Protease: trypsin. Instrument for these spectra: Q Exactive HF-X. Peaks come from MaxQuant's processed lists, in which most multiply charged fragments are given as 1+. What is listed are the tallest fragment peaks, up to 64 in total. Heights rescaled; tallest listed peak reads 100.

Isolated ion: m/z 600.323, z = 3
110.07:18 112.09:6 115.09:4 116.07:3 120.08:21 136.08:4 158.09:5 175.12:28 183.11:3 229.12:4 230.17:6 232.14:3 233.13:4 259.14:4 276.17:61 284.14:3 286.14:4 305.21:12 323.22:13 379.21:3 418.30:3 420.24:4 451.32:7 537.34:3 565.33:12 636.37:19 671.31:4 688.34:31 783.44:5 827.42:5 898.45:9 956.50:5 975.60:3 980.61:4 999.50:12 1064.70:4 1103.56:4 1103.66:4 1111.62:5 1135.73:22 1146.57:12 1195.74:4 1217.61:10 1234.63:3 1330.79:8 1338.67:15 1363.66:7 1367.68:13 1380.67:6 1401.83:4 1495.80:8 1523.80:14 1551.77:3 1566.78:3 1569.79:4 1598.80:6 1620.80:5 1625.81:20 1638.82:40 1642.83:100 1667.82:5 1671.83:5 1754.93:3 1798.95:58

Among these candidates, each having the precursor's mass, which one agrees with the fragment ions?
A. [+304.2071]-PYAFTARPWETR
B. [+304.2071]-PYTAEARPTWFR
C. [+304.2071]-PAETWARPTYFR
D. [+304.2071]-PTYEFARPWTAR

A; [+304.2071]-PYAFTARPWETR. Looking at matched b and y ions, we get 9 for A, 3 for B, 1 for C and 1 for D.

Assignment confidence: 0.99
Explained peaks:
  175.12 y1
  276.17 y2
  688.34 y5
  1234.63 y10
  565.33 b2
  636.37 b3
  783.44 b4
  1111.62 b7
  1523.80 b10
  158.09 y1-NH3
  259.14 y2-NH3
  671.31 y5-NH3
  827.42 y6-NH3
  898.45 y7-NH3
  999.50 y8-NH3
  1146.57 y9-NH3
  1217.61 y10-NH3
  1380.67 y11-NH3
  537.34 a2
  1495.80 a10
  1798.95 parent
  112.09 immonium R-NH3
  120.08 immonium F
  136.08 immonium Y
  305.21 cleaved tag